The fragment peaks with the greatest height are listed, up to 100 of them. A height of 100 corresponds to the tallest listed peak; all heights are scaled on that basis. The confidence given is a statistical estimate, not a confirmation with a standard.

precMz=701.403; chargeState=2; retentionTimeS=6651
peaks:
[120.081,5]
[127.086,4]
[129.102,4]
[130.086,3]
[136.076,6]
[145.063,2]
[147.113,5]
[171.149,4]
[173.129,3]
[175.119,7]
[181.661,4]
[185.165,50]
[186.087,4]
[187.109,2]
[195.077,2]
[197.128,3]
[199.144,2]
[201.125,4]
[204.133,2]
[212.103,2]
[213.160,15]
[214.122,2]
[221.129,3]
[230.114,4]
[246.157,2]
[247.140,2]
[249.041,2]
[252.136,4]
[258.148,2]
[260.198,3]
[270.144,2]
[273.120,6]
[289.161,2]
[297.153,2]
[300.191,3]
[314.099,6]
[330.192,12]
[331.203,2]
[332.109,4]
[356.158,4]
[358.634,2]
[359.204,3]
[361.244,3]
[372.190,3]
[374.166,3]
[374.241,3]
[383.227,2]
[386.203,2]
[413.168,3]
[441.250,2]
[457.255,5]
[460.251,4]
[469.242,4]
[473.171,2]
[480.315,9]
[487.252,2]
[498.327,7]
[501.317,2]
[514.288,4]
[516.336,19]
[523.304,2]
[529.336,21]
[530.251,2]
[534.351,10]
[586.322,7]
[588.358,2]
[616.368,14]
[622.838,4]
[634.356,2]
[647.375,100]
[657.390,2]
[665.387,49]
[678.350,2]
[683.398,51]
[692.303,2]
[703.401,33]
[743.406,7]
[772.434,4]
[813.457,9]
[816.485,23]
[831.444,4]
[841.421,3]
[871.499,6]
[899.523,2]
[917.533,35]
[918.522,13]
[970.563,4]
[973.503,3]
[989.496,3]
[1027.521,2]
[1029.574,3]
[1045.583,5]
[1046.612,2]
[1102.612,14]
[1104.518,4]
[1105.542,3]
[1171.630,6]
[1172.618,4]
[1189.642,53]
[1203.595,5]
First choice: VISGQTLSSPATLK
Assignment confidence: 99%
PTMs: none
Formula: C61H108N16O21
Bond coverage: 11 of 13
From protein: Conserved protein (CPSA-related protein) (Rv3267, P96872)
Residues: 263-276
Precursor neutral mass: 1400.791 Da
Order not shown by the fragments: V1-I2, P10-A11
Peaks accounted for: y1-18 (129.102) | y1-17 (130.086) | y1 (147.113) | a2 (185.165) | b2 (213.160) | internal-PAT-18 (252.136) | internal-ISG (258.148) | y2 (260.198) | internal-PAT (270.144) | internal-SGQ (273.120) | b3 (300.191) | y3 (361.244) | internal-SGQT (374.166) | internal-PATL (383.227) | internal-ISGQ (386.203) | y10-18(2+) (514.288) | y10(2+) (523.304) | y5 (529.336) | b6 (586.322) | y6 (616.368) | y7 (703.401) | y8 (816.485) | y9-18 (899.523) | y9 (917.533) | y10 (1045.583) | y11 (1102.612) | y12-18 (1171.630) | y12-17 (1172.618) | y12 (1189.642)
Probably mixed in: DDTVVVQLATPSR [z=2] - y1 (175.119) | b3 (332.109) | y3 (359.204) | y4 (460.251) | b5 (530.251) | y7 (772.434) | y8 (871.499)

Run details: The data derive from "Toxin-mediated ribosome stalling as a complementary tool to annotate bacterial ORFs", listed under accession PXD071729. The sample was obtained from Mycobacterium tuberculosis H37Rv. Cleaved with trypsin. Mass spectrometer used: Orbitrap Eclipse.